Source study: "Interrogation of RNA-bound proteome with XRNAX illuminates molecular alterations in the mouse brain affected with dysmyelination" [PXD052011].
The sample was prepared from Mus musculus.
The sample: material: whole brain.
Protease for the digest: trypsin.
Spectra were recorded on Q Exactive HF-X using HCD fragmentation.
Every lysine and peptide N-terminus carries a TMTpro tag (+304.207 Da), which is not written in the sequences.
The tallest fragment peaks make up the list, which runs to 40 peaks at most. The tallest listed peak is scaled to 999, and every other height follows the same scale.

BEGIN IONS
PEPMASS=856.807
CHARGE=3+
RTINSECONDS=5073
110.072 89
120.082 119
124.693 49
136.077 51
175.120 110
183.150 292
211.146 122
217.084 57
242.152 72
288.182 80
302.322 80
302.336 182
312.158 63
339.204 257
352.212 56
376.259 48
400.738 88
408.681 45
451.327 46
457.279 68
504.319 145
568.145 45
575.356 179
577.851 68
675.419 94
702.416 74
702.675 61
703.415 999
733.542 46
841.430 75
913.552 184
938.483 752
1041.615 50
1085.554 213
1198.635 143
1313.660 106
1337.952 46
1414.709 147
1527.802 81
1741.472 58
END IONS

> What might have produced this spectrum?
* AQAQPIQLTDLFPGMTYTLR: 99%

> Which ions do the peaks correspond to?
{"immonium F": 120.08, "immonium Y": 136.08, "y1+": 175.12, "int PI-CO": 183.15, "int PI": 211.15, "int TD": 217.08, "int IQ": 242.15, "int QPI": 339.20, "b1+": 376.26, "b2+": 504.32, "b3+": 575.36, "a4+": 675.42, "b4+": 703.42, "y7+": 841.43, "b6+": 913.55, "y8+": 938.48, "b7+": 1041.62, "y9+": 1085.55, "y10+": 1198.64, "y11+": 1313.66, "y12+": 1414.71, "y13+": 1527.80}